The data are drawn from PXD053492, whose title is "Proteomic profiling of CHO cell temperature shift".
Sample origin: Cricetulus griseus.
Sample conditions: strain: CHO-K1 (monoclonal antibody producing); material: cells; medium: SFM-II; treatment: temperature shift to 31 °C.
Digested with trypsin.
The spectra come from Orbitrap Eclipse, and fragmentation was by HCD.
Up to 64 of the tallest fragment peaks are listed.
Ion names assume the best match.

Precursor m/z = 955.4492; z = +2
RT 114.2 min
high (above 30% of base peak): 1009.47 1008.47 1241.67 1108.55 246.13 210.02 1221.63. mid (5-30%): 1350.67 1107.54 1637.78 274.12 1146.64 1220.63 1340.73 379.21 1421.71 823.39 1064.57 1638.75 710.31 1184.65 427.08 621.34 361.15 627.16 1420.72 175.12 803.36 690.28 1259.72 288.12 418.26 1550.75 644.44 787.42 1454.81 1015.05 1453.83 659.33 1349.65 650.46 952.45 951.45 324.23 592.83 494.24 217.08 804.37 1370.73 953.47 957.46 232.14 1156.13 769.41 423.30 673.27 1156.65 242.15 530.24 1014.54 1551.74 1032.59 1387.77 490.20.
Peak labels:
- y(1), 175.12
- y(2), 232.14
- a(2), 246.13
- b(2), 274.12
- internal SEA, 288.12
- b(3), 361.15
- y(3), 379.21
- b(4), 490.20
- y(4), 494.24
- b(6), 690.28
- y(6), 710.31
- b(7), 803.36
- y(7), 823.39
- y(8), 951.45
- y(8) isotope, 952.45
- y(9), 1008.47
- y(10), 1107.54
- y(11), 1220.63
- y(11) isotope, 1221.63
- y(12), 1349.65
- y(13), 1420.72
Possible sequences:
* C[Carbamidomethyl]LSEAELVGQLSEDFGR (99%)
PTMs: carbamidomethylation on C1 | Calculated mass: 1908.8887 Da | Precursor error: -2.6 ppm | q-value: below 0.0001 | Neutral mass: 1908.884 Da
Likely co-fragmented peptide: KVPILVAQEGDSLQQLNDSSVIISALK (3+, m/z 955.86): y(4) 418.26, b(6) 650.46, y(10) 1032.59, y(11) 1146.64, y(12) 1259.72, y(13) 1387.77